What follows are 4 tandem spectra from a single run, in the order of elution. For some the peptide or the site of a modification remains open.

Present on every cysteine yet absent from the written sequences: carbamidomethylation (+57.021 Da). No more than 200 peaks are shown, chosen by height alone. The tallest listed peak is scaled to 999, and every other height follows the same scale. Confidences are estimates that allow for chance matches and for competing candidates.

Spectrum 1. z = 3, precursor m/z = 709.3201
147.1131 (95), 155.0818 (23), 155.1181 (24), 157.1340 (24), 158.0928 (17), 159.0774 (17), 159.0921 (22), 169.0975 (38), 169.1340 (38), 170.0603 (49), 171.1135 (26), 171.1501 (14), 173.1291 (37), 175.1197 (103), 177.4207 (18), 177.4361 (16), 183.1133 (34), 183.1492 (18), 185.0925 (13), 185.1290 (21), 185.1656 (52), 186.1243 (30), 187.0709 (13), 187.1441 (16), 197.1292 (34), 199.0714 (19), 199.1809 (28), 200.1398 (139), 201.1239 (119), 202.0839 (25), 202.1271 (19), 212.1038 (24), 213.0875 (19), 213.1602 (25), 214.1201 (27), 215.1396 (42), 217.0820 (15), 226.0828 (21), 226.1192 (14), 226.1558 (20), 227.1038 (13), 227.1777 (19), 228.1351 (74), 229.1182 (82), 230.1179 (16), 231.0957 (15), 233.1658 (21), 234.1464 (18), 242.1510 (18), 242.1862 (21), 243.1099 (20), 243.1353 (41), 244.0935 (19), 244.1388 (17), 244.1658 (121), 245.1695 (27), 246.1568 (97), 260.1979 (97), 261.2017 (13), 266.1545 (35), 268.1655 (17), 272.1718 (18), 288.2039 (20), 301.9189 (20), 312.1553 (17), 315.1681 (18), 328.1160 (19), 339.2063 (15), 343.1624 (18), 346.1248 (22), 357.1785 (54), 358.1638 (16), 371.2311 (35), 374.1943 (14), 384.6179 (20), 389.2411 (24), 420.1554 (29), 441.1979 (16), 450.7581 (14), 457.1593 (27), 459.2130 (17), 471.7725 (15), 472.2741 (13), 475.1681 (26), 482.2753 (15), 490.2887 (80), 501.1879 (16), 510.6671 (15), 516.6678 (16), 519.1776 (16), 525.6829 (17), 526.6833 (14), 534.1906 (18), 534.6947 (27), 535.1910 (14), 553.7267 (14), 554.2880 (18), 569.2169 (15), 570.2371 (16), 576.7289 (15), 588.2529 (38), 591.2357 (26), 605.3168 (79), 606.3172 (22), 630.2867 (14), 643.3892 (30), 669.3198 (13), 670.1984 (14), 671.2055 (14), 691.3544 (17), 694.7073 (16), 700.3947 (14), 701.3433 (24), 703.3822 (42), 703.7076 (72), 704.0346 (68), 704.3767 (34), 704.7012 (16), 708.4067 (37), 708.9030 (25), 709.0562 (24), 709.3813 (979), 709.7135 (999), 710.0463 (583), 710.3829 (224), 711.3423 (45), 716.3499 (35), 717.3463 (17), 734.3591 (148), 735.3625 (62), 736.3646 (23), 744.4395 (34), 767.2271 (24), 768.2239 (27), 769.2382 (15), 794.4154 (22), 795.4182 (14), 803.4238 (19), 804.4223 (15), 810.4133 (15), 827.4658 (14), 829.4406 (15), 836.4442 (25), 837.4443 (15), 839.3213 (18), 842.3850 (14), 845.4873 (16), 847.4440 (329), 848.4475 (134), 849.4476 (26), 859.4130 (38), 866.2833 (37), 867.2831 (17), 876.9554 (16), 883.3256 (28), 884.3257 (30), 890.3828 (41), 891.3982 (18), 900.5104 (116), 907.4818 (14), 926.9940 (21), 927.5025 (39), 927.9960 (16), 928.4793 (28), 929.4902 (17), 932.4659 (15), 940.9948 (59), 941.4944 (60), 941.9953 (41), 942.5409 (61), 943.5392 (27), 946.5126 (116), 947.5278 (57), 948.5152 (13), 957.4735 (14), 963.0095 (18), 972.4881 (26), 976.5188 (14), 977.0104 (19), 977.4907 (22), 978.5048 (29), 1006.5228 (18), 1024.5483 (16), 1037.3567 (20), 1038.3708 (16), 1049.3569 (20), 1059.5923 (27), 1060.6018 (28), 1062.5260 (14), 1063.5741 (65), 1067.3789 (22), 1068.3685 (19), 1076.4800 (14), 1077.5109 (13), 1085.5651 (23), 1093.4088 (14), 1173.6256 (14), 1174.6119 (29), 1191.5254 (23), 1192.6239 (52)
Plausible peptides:
  VENQENVSNLVIEDTELK with an iron(III) ion in place of three protons (+52.911 Da); the site is not settled [probable]
Fragment matches:
- y7, 847.4440
- y6, 734.3591
- y7 iso1, 848.4475
- a2, 201.1239
- y8, 946.5126
- y2, 260.1979
- y1, 147.1131
- b2, 229.1182
- y4, 490.2887
- y5, 605.3168
- y6 iso1, 735.3625
- b7, 866.2833
- y3-18, 371.2311
- y6-18, 716.3499
- y9 iso1, 1060.6018
- y9, 1059.5923
- EDTE internal, 475.1681
- y7 iso2, 849.4476
- b6, 767.2271
- y3, 389.2411
- y6 iso2, 736.3646
- EDT internal, 346.1248
- y5 iso1, 606.3172
- y2-18, 242.1862
- b9-18, 1049.3569
- EDT-18 internal, 328.1160
- a2 iso1, 202.1271
- a3, 315.1681
- b3, 343.1624
- b7 iso1, 867.2831
- IEDT internal, 459.2130
- IED internal, 358.1638
- y7-18, 829.4406
- y2 iso1, 261.2017

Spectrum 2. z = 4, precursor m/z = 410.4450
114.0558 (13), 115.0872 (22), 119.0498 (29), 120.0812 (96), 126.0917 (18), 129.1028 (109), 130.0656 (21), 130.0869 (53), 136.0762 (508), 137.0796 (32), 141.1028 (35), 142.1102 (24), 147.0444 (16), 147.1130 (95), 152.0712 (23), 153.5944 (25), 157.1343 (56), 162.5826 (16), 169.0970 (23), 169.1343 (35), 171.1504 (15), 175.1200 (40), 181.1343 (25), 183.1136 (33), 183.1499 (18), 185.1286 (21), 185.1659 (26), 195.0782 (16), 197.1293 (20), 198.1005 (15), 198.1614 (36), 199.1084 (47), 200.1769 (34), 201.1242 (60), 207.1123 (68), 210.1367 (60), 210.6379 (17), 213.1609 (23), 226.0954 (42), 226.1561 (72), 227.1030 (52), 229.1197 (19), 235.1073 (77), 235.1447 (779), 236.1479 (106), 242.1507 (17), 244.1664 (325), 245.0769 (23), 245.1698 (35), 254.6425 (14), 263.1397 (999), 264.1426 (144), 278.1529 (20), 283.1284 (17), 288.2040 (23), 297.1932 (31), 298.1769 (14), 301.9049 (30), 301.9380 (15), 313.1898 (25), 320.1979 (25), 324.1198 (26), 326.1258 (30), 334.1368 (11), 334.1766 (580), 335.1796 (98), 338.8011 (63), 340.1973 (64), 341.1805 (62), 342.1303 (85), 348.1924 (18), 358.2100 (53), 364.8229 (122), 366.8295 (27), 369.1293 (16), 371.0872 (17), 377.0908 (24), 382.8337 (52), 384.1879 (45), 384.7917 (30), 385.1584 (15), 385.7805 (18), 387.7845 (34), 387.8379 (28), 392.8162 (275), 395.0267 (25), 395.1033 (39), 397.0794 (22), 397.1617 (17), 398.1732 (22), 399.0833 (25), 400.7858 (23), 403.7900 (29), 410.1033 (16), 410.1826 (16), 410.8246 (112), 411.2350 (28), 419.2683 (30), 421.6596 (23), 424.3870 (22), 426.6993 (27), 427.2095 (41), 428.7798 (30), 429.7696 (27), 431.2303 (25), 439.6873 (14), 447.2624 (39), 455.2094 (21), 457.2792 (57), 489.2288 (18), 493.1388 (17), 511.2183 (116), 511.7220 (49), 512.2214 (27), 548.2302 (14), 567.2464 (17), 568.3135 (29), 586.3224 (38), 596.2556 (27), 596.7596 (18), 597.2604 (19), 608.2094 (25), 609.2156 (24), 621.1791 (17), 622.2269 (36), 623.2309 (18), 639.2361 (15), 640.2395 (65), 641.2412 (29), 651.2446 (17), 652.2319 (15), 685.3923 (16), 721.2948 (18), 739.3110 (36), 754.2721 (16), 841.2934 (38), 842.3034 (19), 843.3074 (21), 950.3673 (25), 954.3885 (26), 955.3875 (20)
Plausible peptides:
  VYALPEDLVEVNPK and an iron(III) ion in place of three protons (+52.911 Da), position not fixed by the fragments [probable]
Fragment matches:
- b2, 263.1397
- a2, 235.1447
- b3, 334.1766
- imm(Y), 136.0762
- y2, 244.1664
- b2 iso1, 264.1426
- y1-18, 129.1028
- a2 iso1, 236.1479
- b3 iso1, 335.1796
- y1, 147.1130
- YA internal, 235.1073
- y2-18, 226.1561
- YA-28 internal, 207.1123
- y3-18, 340.1973
- y3-17, 341.1805
- DL-28 internal, 201.1242
- y4, 457.2792
- AL-28 internal, 157.1343
- y1-17, 130.0869
- y3, 358.2100
- b4, 447.2624
- y5, 586.3224
- b7, 841.2934
- y2 iso1, 245.1698
- imm(Y) iso1, 137.0796
- a4, 419.2683
- y5-18, 568.3135
- LV-28 internal, 185.1659
- b8, 954.3885
- LV internal, 213.1609
- AL internal, 185.1286
- b8 iso1, 955.3875
- b7 iso1, 842.3034
- DL internal, 229.1197
- YAL internal, 348.1924
- y6, 685.3923
- y9(2+), 548.2302

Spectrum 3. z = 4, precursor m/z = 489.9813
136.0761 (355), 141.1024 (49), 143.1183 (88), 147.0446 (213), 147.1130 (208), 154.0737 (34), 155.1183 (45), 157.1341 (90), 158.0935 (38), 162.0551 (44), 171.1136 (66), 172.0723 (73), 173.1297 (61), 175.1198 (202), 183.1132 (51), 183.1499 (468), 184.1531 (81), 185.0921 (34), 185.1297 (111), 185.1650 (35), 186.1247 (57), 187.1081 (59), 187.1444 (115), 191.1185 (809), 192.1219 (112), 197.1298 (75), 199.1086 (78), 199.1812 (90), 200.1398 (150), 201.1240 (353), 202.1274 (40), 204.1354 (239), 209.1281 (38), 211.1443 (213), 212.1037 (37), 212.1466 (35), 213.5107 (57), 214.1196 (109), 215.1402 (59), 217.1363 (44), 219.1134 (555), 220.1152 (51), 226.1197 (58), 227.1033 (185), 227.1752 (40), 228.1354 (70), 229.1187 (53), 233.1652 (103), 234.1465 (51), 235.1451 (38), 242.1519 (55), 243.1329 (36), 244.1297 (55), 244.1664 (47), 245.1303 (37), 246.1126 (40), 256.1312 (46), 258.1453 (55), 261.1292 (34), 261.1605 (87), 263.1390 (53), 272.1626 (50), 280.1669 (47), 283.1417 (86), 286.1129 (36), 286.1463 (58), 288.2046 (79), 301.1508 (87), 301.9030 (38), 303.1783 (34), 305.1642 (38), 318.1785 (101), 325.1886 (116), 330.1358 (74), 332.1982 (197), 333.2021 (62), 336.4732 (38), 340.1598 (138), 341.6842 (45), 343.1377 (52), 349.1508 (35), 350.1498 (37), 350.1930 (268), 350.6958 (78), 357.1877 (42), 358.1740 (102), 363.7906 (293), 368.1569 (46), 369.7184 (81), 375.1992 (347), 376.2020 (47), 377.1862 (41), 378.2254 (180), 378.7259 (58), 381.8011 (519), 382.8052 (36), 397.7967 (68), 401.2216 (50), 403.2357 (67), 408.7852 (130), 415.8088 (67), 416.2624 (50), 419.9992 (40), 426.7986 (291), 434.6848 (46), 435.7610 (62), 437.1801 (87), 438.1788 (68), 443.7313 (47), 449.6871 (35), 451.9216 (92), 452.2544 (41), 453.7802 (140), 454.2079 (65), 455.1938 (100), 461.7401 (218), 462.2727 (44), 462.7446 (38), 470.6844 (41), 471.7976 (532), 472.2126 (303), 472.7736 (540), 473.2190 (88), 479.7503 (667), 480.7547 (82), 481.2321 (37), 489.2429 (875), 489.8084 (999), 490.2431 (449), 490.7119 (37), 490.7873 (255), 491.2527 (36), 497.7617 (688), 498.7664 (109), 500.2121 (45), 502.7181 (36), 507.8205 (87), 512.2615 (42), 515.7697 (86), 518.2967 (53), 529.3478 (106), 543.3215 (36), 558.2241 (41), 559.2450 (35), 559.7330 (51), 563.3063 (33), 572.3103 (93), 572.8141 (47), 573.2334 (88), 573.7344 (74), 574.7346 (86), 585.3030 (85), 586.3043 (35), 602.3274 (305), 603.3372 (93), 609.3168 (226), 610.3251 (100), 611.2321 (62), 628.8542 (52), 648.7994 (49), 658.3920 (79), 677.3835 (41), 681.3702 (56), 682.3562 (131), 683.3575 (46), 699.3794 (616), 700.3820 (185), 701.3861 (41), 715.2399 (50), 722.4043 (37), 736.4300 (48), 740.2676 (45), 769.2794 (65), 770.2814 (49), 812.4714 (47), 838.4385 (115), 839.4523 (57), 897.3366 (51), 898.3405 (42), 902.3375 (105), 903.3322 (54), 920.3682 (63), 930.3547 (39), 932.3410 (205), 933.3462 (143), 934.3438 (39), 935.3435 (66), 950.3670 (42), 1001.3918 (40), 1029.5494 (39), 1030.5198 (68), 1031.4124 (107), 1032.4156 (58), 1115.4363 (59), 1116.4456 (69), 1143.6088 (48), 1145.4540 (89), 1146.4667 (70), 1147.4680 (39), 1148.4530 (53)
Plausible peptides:
  AFLASPEYVNLPINGNGK with an iron(III) ion in place of three protons (+52.911 Da) (unlocalised) [probable]
Fragment matches:
- a2, 191.1185
- y7, 699.3794
- b2, 219.1134
- imm(Y), 136.0761
- y4, 375.1992
- y6, 602.3274
- y5-17, 472.2126
- y7(2+), 350.1930
- y2, 204.1354
- y1, 147.1130
- b8, 932.3410
- b3, 332.1982
- y7 iso1, 700.3820
- b8 iso1, 933.3462
- y7-17, 682.3562
- NLP internal, 325.1886
- a2 iso1, 192.1219
- b9, 1031.4124
- y4-17, 358.1740
- y3, 318.1785
- b10, 1145.4540
- y5-17 iso1, 473.2190
- y3-17, 301.1508
- y6-17, 585.3030
- y7(2+) iso1, 350.6958
- b10 iso1, 1146.4667
- b4, 403.2357
- b7, 769.2794
- b3 iso1, 333.2021
- y2-17, 187.1081
- b9 iso1, 1032.4156
- y2-18, 186.1247
- NGNG internal, 343.1377
- b2 iso1, 220.1152
- LAS internal, 272.1626
- b7 iso1, 770.2814
- y8, 812.4714
- y4 iso1, 376.2020
- ASP internal, 256.1312
- y7-17 iso1, 683.3575
- y7-17(2+), 341.6842
- y4-18, 357.1877
- y7 iso2, 701.3861
- YVN internal, 377.1862
- b10 iso2, 1147.4680
- b8 iso2, 934.3438
- y6-17 iso1, 586.3043

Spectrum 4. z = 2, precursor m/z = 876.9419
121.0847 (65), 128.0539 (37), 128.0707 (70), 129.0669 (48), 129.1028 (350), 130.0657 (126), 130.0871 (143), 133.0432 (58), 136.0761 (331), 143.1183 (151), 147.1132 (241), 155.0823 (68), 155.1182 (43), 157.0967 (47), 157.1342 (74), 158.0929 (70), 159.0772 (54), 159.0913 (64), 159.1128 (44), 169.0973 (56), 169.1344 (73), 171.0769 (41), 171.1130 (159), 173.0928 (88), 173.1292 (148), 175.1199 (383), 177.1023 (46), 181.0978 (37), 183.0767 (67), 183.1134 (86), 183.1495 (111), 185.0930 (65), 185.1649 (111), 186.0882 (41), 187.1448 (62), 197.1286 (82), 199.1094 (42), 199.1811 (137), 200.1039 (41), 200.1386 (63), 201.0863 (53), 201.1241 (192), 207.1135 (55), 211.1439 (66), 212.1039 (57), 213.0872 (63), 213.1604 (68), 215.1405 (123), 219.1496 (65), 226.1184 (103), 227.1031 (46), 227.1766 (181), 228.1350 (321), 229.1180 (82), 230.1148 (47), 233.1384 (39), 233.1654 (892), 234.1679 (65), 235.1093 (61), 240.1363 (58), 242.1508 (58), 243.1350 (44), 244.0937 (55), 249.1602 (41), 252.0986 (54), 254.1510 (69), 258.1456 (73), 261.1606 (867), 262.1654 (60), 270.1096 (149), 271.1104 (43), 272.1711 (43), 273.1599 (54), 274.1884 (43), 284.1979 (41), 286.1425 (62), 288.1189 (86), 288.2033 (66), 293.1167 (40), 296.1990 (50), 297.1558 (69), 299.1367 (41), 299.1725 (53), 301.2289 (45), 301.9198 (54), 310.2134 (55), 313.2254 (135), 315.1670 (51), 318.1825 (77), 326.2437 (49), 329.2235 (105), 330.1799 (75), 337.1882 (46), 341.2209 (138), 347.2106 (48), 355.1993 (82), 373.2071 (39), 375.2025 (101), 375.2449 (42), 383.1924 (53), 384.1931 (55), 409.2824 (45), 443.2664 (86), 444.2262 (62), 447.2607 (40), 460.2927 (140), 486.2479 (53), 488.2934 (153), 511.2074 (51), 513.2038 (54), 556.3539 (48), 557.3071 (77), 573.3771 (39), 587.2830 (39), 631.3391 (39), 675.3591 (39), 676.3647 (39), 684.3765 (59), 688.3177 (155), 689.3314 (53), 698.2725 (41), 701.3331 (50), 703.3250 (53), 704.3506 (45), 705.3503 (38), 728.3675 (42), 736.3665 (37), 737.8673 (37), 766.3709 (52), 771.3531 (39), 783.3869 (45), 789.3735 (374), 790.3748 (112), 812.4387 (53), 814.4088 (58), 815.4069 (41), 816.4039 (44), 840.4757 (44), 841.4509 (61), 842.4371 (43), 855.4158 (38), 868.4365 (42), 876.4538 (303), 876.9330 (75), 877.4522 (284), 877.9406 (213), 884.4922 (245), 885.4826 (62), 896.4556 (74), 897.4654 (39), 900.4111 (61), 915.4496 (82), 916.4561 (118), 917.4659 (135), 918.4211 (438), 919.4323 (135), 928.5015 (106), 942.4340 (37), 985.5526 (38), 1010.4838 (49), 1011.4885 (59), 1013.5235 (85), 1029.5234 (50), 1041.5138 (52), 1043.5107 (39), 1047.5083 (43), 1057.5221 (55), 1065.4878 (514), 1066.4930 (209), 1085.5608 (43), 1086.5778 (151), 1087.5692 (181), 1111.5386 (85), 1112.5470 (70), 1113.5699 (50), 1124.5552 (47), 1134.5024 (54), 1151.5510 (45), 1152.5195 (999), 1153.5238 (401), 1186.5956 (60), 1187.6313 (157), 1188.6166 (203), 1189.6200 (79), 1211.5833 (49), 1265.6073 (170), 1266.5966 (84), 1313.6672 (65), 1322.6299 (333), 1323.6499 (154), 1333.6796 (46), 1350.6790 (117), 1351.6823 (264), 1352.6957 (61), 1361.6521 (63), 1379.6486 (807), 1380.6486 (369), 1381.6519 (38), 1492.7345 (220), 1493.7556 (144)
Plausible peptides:
  LFIGGLSFETTD[Dehydrated]DSLR [unlikely]
  LFIGGLSFETTDD[Dehydrated]SLR [unlikely]
  LFIGGLSFETT[Dehydrated]DDSLR [unlikely]
  LFIGGLSFETTDDS[Dehydrated]LR [unlikely]
Positional isomers that this scan does not fully resolve.
Fragment matches under the best match:
- y10, 1152.5195
- a2, 233.1654
- b2, 261.1606
- y13, 1379.6486
- y9, 1065.4878
- y8, 918.4211
- y10 iso1, 1153.5238
- y1, 175.1199
- y7, 789.3735
- y13 iso1, 1380.6486
- y12, 1322.6299
- IGG internal, 228.1350
- y14, 1492.7345
- y9 iso1, 1066.4930
- LS internal, 201.1241
- y11, 1265.6073
- IG internal, 171.1130
- b5, 488.2934
- IG-28 internal, 143.1183
- LS-28 internal, 173.1292
- a5, 460.2927
- IGGL internal, 341.2209
- y8 iso1, 919.4323
- y7 iso1, 790.3748
- FIGG internal, 375.2025
- LS-18 internal, 183.1134
- FIG internal, 318.1825
- GLS internal, 258.1456
- y1-17, 158.0929
- y2, 288.2033
- a2 iso1, 234.1679
- y13-18, 1361.6521
- y8-18, 900.4111
- SF internal, 235.1093
- b2 iso1, 262.1654
- GLS-18 internal, 240.1363
- SF-28 internal, 207.1135
- y10-18, 1134.5024
- GGLS internal, 315.1670
- prec-17(2+), 868.4365
- y5, 587.2830
- y13 iso2, 1381.6519
- y14-18(2+), 737.8673

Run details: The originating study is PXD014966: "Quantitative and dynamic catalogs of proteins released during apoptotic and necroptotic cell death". The specimen is from Homo sapiens. Sample conditions: time: 1 h; method: label-free. Proteins were proteolysed with trypsin. The experiment used HCD for fragmentation.